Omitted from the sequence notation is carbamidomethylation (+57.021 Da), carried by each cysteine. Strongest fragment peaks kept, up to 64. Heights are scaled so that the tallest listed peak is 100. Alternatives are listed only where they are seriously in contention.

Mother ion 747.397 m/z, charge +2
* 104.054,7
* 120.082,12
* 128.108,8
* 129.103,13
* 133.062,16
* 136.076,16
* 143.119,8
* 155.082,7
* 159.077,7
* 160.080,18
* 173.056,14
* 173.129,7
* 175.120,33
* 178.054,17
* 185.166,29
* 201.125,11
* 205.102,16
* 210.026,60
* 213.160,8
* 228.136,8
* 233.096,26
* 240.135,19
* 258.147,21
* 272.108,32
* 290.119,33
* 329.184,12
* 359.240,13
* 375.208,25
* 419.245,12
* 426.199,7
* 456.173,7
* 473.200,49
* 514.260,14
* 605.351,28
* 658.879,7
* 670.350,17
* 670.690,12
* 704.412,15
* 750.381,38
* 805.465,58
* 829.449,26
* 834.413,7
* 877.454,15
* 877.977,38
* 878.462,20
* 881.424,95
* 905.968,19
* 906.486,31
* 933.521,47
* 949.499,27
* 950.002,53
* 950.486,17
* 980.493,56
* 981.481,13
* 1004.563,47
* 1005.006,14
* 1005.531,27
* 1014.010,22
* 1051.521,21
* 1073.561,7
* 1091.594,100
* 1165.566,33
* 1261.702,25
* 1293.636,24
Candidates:
* MTGLSAQTVSVIMR, 0.99
Modifications: none
Elemental formula: C62H112N18O20S2
Monoisotopic mass: 1492.7742 Da
Share of listed intensity explained: 31%
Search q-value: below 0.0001
Neutral mass: 1492.779 Da
Explained peaks: 104.054 [M immonium], 175.120 [y1], 205.102 [a2], 233.096 [b2], 272.108 [b3-18], 290.119 [b3], 419.245 [y3], 605.351 [y5], 704.412 [y6], 805.465 [y7], 933.521 [y8], 1004.563 [y9], 1091.594 [y10], 1261.702 [y12]
Likely also present: VTGANAVMFEDLAR, 2+, precursor 747.37. Ions: 201.125 [b2], 258.147 [b3], 329.184 [b4], 359.240 [y3], 750.381 [y6], 881.424 [y7], 980.493 [y8], 1293.636 [y12]

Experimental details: Protease: trypsin. Data were collected on Q Exactive.